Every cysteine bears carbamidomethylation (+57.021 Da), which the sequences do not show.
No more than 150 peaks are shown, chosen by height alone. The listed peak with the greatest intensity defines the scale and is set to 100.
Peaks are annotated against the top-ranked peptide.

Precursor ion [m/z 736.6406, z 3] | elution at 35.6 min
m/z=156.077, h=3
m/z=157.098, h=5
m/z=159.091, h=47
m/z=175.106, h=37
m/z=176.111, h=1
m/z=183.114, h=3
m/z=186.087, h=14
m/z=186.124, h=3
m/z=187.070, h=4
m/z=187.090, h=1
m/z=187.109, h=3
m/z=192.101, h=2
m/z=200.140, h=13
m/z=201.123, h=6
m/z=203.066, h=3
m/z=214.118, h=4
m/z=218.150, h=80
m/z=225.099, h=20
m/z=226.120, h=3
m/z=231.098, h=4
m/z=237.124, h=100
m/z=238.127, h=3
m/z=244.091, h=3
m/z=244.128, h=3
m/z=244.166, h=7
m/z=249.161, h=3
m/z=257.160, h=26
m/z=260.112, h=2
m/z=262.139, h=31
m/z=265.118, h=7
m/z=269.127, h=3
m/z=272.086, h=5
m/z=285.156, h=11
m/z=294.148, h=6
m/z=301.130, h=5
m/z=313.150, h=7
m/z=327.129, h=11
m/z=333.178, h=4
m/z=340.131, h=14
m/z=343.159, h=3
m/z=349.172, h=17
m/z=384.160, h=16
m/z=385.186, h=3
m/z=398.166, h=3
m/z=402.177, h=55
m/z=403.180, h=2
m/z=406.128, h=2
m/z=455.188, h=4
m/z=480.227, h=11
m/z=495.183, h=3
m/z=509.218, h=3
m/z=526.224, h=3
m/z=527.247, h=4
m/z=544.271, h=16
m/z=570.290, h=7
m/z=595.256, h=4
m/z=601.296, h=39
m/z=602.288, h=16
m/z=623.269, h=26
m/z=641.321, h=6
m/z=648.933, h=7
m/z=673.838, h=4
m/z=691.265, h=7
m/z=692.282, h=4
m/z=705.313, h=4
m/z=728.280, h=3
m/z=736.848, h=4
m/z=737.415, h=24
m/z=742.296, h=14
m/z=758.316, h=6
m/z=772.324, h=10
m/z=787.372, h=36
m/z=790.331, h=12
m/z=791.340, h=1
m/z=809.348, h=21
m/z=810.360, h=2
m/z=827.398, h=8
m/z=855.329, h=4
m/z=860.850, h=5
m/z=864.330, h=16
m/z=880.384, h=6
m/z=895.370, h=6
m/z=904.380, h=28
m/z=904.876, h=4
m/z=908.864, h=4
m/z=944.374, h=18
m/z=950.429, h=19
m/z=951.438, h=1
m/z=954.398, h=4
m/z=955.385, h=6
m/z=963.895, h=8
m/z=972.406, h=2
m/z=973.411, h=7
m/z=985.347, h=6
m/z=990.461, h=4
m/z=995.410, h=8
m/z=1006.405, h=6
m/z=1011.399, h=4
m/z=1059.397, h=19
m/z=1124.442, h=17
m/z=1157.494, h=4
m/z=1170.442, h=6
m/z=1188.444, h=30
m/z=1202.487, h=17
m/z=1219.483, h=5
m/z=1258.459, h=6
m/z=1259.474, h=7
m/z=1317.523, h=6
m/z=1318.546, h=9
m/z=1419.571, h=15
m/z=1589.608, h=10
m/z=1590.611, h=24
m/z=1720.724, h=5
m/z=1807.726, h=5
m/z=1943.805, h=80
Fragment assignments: 159.091 is immonium W, 187.070 is DA internal, 187.109 is SV internal, 200.140 is y2-H2O+, 201.123 is y2-NH3+, 203.066 is SD internal, 218.150 is y2+, 225.099 is HS internal, 237.124 is a2+, 238.127 is a2+ isotope, 265.118 is b2+, 301.130 is YH internal, 327.129 is PND internal, 333.178 is y3+, 384.160 is b3-H2O+, 385.186 is y7-H2O++, 398.166 is PNDA internal, 402.177 is b3+, 403.180 is DSVT internal, 527.247 is y5-NH3+, 544.271 is y5+, 601.296 is y6+, 691.265 is b6+, 772.324 is b7-H2O+, 787.372 is y7+, 790.331 is b7+, 791.340 is b7+ isotope, 895.370 is y16-NH3++, 950.429 is y8+, 951.438 is y8+ isotope, 963.895 is y17-NH3++, 972.406 is y17++, 1006.405 is b9+, 1202.487 is y10+, 1258.459 is b11+, 1259.474 is b11+ isotope, 1317.523 is y11+, 1589.608 is b13-H2O+, 1943.805 is y17+
Call: TYHSDSVTDTEYWGPNDAK plus a sodium ion in place of a proton (+21.982 Da), site not determined [probable, 90%]
Measured neutral mass: 2206.900 Da

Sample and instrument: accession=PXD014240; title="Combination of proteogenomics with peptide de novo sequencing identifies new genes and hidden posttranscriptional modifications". Species sampled: Sordaria macrospora. Conditions of this sample: strain: R19027 (wild type); genotype: wild type; genome: PRJNA391581; material: mycelium; time: 7 days; medium: BMM liquid medium; method: trypsin digestion, pH 8. Cleavage enzyme: trypsin.